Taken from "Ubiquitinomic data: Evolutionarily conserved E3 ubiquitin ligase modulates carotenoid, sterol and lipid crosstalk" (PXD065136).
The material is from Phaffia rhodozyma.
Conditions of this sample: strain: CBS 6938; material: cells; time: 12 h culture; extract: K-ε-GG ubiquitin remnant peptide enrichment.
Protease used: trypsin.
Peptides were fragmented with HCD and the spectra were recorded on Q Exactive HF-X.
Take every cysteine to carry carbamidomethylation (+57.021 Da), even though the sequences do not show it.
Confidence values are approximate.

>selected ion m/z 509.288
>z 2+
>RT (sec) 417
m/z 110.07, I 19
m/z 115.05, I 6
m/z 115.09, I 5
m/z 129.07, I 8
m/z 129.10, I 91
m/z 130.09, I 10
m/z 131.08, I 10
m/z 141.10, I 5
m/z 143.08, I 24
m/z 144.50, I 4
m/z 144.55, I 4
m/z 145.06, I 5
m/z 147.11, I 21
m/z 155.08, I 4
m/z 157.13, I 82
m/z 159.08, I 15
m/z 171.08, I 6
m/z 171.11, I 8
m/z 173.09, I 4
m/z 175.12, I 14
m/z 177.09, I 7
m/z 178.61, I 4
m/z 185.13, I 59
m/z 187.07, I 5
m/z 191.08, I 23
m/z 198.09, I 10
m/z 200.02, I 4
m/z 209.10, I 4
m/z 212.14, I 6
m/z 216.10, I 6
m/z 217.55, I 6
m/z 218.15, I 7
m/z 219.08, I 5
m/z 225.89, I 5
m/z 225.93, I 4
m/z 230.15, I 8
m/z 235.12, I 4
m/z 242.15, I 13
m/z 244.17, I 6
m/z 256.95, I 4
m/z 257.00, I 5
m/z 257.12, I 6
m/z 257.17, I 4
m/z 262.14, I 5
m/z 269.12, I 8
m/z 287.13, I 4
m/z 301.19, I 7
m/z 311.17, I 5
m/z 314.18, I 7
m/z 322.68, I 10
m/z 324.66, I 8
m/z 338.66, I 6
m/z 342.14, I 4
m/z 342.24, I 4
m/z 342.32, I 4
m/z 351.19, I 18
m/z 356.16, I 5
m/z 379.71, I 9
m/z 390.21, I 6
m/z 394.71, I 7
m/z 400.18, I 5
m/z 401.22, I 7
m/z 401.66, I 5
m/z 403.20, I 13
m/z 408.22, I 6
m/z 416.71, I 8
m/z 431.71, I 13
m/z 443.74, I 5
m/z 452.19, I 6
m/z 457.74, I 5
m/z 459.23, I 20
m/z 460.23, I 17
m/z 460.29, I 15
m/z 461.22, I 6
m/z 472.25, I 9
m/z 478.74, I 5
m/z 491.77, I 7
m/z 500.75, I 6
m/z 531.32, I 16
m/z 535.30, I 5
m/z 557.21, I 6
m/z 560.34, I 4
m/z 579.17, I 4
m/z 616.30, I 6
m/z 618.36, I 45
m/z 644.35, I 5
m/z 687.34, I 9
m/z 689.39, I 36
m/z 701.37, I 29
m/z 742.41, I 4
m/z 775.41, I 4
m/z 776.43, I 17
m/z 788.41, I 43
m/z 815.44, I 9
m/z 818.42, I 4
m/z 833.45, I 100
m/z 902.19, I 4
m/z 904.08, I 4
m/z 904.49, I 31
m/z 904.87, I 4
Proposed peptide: LAGSASAK[GG]AK
Confidence in the match: almost certain
Other contenders: none close
Modifications: a diglycine remnant of ubiquitin on K8
Formula: C42H76N14O15
Matched intensity: 50%
Bond coverage: 9 of 9
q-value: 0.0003
Taxon: Phaffia rhodozyma
Residues whose order the peaks leave open: none
Peak assignments: [(833.45, "y(8)"), (129.10, "y(1)-H2O"), (157.13, "a(2)"), (185.13, "b(2)"), (618.36, "y(5)"), (689.39, "y(6)"), (904.49, "y(9)"), (147.11, "y(1)"), (776.43, "y(7)"), (531.32, "y(4)"), (460.29, "y(3)"), (242.15, "b(3)"), (130.09, "y(1)-NH3"), (198.09, "AGS-H2O internal"), (379.71, "y(7)-H2O++"), (815.44, "y(8)-H2O"), (472.25, "ASAK[GG] internal"), (218.15, "y(2)"), (401.22, "SAK[GG] internal"), (408.22, "y(8)-H2O++"), (216.10, "AGS internal"), (311.17, "b(4)-H2O"), (443.74, "y(9)-H2O++"), (287.13, "AGSA internal")]